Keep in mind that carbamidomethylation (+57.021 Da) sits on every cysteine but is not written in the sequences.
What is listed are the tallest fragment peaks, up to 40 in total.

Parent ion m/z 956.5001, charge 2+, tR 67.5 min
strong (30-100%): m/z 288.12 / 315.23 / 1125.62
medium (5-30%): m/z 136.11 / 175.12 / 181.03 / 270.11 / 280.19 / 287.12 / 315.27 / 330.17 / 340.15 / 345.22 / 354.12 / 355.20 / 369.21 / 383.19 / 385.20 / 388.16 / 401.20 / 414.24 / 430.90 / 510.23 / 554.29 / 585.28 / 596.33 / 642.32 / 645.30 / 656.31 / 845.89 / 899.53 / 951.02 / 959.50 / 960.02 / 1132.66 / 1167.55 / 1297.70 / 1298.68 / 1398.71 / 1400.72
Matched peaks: y1 +R 175.12; y3 +GL 345.22; y8 899.53; y10 +PE 1125.62; y12 +GD 1297.70; y13 +T 1398.71; b3 +ADT 288.12; b4 +L 401.20; b3-H2O 270.11; b4-H2O 383.19
Call: ADTLLTGDPELQAELGLR (90%)
Monoisotopic mass: 1910.9949 Da | Precursor mass error: -4.8 ppm | Protein: Uncharacterized protein (CHLRE_03g149851v5, A0A2K3DVL6) | Measured neutral mass: 1910.986 Da

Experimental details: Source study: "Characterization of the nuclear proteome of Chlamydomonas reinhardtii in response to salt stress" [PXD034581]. The analysed material came from Chlamydomonas reinhardtii. Conditions of this sample: strain: CC-503 cw92 mt+; material: cells; extract: nuclear proteins; medium: TAP medium; time: 24 h. The peptides result from digestion with trypsin. The measurements were made on maXis.